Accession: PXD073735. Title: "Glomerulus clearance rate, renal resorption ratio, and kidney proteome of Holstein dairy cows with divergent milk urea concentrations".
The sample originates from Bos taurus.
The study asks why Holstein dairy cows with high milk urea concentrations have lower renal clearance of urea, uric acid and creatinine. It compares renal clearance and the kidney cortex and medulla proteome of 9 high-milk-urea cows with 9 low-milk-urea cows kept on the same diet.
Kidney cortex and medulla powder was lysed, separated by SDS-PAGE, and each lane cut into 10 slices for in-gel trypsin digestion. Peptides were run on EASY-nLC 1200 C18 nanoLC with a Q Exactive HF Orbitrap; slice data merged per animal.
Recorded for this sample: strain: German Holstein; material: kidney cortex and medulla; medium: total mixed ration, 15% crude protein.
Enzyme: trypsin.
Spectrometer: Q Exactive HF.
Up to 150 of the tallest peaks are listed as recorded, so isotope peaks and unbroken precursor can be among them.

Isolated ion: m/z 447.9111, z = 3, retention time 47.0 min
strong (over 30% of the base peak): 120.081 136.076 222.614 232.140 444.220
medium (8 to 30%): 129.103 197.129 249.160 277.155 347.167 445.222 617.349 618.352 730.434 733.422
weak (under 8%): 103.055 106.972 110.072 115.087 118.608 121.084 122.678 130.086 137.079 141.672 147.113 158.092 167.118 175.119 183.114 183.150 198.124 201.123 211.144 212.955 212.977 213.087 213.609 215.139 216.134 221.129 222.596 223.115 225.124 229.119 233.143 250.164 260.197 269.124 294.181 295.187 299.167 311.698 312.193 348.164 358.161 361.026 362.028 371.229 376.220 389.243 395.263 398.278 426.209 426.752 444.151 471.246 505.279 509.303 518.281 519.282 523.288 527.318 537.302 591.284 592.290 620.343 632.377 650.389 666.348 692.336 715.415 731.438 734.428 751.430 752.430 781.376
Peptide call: (pyro)-QLSKPITFPDGR 99%
Modifications: cyclisation to pyroglutamate on the N-terminus; Formula: C61H96N16O18; Precursor error: +1.9 ppm; Protein match: Cytochrome P450 family 4 subfamily X member 1 (LOC100847677, E1BB80); Species: Bos taurus; Observed mass: 1340.711 Da; Stretches of unproven order: Q1-L2, S3-P5
Assigned peaks:
120.081  immonium F
121.084  immonium F 13C
158.092  y1-NH3+
175.119  y1+
183.114  LS-H2O internal
183.150  PI-CO internal
197.129  a2+
198.124  SK-H2O internal
201.123  LS internal
211.144  PI internal
213.087  PD internal
213.609  y4-H2O++
215.139  IT internal
216.134  SK internal
222.614  y4++
223.115  y4++ 13C
225.124  b2+
232.140  y2+
233.143  y2+ 13C
294.181  PIT-H2O internal
295.187  PIT-H2O internal 13C
312.193  PIT internal
347.167  y3+
376.220  b7++
426.209  y4-H2O+
444.220  y4+
445.222  y4+ 13C
537.302  b5+
591.284  y5+
592.290  y5+ 13C
632.377  b6-H2O+
650.389  b6+
692.336  y6+
733.422  b7-H2O+
734.428  b7-H2O+ 13C
751.430  b7+
752.430  b7+ 13C